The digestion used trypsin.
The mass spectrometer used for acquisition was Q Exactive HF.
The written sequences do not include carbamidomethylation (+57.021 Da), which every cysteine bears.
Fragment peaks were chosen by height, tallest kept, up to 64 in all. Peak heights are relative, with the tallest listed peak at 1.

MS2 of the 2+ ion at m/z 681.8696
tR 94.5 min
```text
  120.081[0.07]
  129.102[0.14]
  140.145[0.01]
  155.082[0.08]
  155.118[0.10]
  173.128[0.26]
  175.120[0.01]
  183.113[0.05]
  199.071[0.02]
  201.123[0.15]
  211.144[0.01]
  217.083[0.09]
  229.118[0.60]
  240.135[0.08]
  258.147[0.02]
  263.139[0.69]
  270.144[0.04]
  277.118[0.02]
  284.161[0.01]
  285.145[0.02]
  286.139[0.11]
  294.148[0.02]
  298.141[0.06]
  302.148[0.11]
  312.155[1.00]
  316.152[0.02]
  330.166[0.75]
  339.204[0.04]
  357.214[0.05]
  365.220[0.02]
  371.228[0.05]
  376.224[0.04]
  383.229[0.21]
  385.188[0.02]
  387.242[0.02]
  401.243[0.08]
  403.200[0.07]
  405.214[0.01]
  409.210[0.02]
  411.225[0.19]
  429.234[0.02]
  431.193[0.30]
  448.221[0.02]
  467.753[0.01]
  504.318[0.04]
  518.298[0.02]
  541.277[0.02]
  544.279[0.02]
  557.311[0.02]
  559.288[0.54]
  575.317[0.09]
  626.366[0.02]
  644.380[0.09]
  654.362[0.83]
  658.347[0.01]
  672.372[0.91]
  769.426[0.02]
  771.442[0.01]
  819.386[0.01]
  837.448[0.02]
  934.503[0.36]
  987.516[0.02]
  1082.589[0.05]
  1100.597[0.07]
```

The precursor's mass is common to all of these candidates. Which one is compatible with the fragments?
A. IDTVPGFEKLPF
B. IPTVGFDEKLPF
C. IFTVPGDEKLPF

Select A (IDTVPGFEKLPF). Totals of matched b and y ions: 11 for A, 6 for B and 5 for C.

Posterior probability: 0.99
Peak identities: 263.139 y2, 376.224 y3, 504.318 y4, 837.448 y7, 934.503 y8, 467.753 y8++, 229.118 b2, 330.166 b3, 429.234 b4, 987.516 b9, 1100.597 b10, 312.155 b3-H2O, 411.225 b4-H2O, 1082.589 b10-H2O, 201.123 a2, 155.082 internal-PG, 199.071 internal-DT-H2O, 211.144 internal-LP, 217.083 internal-DT, 240.135 internal-EK-H2O, 258.147 internal-EK, 277.118 internal-FE, 298.141 internal-DTV-H2O, 302.148 internal-PGF, 316.152 internal-DTV, 371.228 internal-EKL, 405.214 internal-FEK, 431.193 internal-PGFE, 518.298 internal-FEKL, 559.288 internal-PGFEK, 672.372 internal-PGFEKL, 120.081 Imm-F